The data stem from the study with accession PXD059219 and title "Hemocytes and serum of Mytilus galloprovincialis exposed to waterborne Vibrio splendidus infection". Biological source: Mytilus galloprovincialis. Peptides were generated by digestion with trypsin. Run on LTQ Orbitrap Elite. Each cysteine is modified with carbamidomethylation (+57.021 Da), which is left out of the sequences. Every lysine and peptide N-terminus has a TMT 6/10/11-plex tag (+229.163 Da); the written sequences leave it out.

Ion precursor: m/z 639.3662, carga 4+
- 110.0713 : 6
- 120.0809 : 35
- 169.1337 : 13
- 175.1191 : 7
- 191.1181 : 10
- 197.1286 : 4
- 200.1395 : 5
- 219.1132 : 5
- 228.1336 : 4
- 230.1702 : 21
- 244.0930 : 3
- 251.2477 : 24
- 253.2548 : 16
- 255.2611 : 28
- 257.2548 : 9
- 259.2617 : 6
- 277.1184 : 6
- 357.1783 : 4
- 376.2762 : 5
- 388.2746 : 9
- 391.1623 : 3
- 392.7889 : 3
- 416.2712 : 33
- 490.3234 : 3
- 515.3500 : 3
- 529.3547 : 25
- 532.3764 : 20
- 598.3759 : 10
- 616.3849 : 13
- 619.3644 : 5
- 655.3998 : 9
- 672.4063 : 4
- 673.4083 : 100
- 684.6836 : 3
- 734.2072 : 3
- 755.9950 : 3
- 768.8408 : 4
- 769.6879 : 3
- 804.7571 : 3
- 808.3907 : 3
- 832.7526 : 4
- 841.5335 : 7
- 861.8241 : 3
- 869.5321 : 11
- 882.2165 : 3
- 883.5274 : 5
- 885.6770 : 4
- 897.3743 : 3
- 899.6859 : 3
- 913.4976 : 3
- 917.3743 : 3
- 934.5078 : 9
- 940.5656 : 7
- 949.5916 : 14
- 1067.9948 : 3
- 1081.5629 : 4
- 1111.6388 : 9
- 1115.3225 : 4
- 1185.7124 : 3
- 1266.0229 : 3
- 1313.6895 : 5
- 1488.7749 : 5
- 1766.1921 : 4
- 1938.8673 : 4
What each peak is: y1 +R at 175.1191, y2 +K at 532.3764, y5 +VHD at 883.5274, y7 +LD at 1111.6388, b2 +SV at 416.2712, b3 +I at 529.3547, b4 +S at 616.3849, b5 +G at 673.4083, b7 +PV at 869.5321, b8 +A at 940.5656, y2-NH3 at 515.3500, b4-H2O at 598.3759, b5-H2O at 655.3998, b11-NH3 at 1313.6895, a2 at 388.2746, a7 at 841.5335, int PV-CO at 169.1337, int AF-CO at 191.1181, int PV at 197.1286, int NL-CO at 200.1395, int AF at 219.1132, int NL at 228.1336, int EN at 244.0930, int FE at 277.1184, int ENL at 357.1783, int FEN at 391.1623, H immonium at 110.0713, F immonium at 120.0809, intact tag at 230.1702
Likeliest peptide: SVISGPVAFENLLDVHDKR [99%]
Modified residues: only the fixed ones
Chemical formula: C109[13C]8H190N28[15N]2O33
Monoisotopic mass: 2553.4321 Da
Mass error: +1.4 ppm
Bonds covered: 10 of 18
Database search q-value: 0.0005
From protein: WH1 domain-containing protein (MGAL_10B012552, A0A8B6FR94)
Residues: 292-310
Species: Mytilus galloprovincialis
Precursor neutral mass: 2553.436 Da
Residues the ladder does not order: S1-V2, P6-V7, F9-L12, L13-D14, V15-D17